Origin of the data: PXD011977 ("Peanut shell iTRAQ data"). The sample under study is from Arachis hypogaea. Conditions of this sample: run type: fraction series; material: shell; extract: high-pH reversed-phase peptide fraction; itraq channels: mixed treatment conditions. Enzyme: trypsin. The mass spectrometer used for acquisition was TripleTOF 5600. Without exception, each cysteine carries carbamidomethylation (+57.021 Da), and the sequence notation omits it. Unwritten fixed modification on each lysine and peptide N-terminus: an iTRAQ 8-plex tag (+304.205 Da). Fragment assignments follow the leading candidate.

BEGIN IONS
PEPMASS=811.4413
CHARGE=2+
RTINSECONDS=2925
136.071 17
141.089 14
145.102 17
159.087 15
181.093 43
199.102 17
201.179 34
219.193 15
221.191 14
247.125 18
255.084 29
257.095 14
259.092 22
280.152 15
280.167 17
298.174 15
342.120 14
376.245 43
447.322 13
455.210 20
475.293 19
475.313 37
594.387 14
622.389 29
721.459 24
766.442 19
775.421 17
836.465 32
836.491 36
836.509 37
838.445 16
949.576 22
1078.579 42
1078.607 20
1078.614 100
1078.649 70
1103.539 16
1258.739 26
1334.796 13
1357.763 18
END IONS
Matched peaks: 247.125 = y2 +ID, 376.245 = b1 +A, 475.313 = b2 +V, 622.389 = b3 +F, 721.459 = b4 +V, 836.491 = b5 +D, 949.576 = b6 +L, 1078.607 = b7 +E, 1357.763 = b10-H2O, 447.322 = a2, 594.387 = a3, 280.167 = int PTV-H2O, 298.174 = int PTV
Suggested sequence: AVFVDLEPTVID [secure]
Modifications: only the fixed ones; Molecular formula: C68[13C]7H120N15[15N]O23; Intensity explained: 30%; Backbone bonds with an ion: 8 of 11; Neutral mass: 1620.868 Da; Residues the ladder does not order: P8-V10, I11-D12